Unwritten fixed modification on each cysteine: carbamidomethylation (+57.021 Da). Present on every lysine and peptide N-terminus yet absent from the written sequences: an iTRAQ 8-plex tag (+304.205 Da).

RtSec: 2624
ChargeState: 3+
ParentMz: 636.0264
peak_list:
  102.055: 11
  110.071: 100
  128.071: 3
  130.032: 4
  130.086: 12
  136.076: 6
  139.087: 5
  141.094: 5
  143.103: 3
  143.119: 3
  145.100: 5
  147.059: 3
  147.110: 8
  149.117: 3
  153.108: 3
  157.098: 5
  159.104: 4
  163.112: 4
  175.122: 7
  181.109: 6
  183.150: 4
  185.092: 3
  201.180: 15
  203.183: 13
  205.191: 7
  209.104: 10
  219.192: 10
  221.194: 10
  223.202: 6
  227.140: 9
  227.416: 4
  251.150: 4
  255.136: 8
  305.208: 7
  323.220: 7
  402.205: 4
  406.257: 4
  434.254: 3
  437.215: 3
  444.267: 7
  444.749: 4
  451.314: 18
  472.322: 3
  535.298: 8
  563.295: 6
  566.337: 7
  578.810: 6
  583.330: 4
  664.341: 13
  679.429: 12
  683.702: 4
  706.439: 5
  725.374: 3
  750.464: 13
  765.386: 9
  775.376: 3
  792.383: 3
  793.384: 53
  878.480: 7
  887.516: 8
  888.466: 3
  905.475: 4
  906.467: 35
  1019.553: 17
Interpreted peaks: E immonium (102.055); H immonium (110.071); int. HA-CO (181.109); int. HA (209.104); int. IH (251.150); intact tag (305.208); b1+ (406.257); int. HALD (437.215); y5++ (444.267); y1+ (451.314); b2+ (535.298); y2+ (566.337); b7++ (578.810); b3+ (664.341); y3+ (679.429); y4+ (750.464); a4+ (765.386); b4-H2O+ (775.376); b4+ (793.384); y5+ (887.516); b5-H2O+ (888.466); b5+ (906.467); b6+ (1019.553)
Proposed peptides:
1. TEEEIIHALDK - high, 99%
Molecular formula: C70[13C]14H140N20[15N]2O27
Calculated monoisotopic mass: 1905.0669 Da
Error: -5.0 ppm
Matched intensity: 61%
Cleavages seen: 10 of 10
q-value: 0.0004
Residues whose order the peaks leave open: none

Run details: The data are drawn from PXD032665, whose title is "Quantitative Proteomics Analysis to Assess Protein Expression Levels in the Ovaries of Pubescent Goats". Taxonomy: Capra hircus. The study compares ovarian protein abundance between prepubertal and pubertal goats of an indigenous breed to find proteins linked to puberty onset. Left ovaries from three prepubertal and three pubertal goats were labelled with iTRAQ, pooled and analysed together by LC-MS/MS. Recorded for this sample: strain: Anhui white goat; material: ovary; itraq mix: prepubertal and pubertal ovaries. Protein digestion was performed with trypsin. Measured on Q Exactive HF.